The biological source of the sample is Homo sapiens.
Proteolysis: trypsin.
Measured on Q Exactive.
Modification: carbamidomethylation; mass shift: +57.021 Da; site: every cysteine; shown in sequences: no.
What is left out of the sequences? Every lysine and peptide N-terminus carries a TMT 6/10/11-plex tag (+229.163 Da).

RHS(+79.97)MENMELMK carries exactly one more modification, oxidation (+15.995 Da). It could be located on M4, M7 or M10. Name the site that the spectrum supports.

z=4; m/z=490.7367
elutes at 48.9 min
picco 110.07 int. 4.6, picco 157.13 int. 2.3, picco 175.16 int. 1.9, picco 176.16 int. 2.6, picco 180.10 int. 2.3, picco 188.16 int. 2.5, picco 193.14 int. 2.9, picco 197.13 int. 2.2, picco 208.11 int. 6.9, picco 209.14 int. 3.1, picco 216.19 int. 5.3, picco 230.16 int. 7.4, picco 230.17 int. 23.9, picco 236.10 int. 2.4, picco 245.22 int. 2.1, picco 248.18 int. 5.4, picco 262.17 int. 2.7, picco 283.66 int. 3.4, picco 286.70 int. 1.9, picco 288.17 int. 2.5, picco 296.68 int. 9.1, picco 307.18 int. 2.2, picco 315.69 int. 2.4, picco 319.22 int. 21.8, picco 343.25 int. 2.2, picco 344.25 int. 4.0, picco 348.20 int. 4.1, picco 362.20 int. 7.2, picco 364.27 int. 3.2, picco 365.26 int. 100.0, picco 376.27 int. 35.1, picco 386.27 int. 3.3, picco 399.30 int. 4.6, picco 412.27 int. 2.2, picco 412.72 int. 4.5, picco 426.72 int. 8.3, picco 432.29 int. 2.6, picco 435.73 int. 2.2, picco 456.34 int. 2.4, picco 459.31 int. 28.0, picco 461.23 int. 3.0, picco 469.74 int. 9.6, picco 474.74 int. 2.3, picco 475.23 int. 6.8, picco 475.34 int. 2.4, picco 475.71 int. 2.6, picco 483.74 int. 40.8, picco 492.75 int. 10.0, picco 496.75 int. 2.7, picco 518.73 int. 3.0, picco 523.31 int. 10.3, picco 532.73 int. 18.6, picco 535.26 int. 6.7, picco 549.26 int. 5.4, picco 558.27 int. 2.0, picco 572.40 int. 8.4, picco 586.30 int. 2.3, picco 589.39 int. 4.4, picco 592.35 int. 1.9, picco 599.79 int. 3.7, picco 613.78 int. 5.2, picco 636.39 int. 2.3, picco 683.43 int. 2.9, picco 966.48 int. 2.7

A fit to y2+ at 523.31 and y3+ at 636.39 is obtained with M10 and not with M7. Judged by b5++ at 475.71, y2+ at 523.31 and b6++ at 532.73, the fit is to M10 and not to M4. RHS(+79.97)MENMELM(+15.99)K, modified at M10.

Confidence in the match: high, 99%
Explained peaks: 110.07 immonium H | 230.17 tag ion | 262.17 b2++ | 296.68 b3-H3PO4++ | 362.20 b4-H3PO4++ | 376.27 y1+ | 386.27 b1+ | 426.72 b5-H3PO4++ | 459.31 y2-CH4SO+ | 474.74 precursor-CH4SO++++ | 475.71 b5++ | 483.74 b6-H3PO4++ | 523.31 y2+ | 532.73 b6++ | 549.26 b7-H3PO4++ | 572.40 y3-CH4SO+ | 592.35 b3-H3PO4+ | 613.78 b8-H3PO4++ | 636.39 y3+ | 966.48 b6-H3PO4+